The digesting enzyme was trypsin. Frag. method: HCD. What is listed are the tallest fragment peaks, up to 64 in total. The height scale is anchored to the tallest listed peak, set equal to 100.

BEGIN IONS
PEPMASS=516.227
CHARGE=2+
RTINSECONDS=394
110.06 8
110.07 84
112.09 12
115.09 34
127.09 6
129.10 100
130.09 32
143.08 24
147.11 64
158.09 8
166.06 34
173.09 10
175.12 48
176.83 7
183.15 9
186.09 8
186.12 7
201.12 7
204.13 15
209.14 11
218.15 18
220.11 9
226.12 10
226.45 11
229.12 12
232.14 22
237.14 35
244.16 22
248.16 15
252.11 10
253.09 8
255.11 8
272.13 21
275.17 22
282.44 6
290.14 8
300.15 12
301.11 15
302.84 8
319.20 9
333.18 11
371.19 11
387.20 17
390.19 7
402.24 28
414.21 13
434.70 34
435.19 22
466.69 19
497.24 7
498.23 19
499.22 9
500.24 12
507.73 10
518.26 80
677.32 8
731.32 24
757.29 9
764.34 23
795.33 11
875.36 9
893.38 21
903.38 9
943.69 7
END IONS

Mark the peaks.
  110.07 H immonium
  129.10 y1-H2O
  130.09 y1-NH3
  147.11 y1
  186.12 y2-H2O
  204.13 y2
  209.14 a2
  237.14 b2
  275.17 y3
  390.19 y4
  434.70 y8-CH4SO++
  466.69 y8++
  731.32 y7-CH4SO
  757.29 b6
  795.33 y7

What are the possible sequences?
{"VHM[+15.9949]EEDAGK": 0.99}

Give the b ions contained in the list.
b2 and b6.

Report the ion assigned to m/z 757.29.
What appears at m/z 757.29 is b6, namely the first 6 residues (VHMEED), charge 1+.

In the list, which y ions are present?
y1, y2, y3, y4, y7 and y8.

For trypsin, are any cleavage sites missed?
Missed cleavages: none.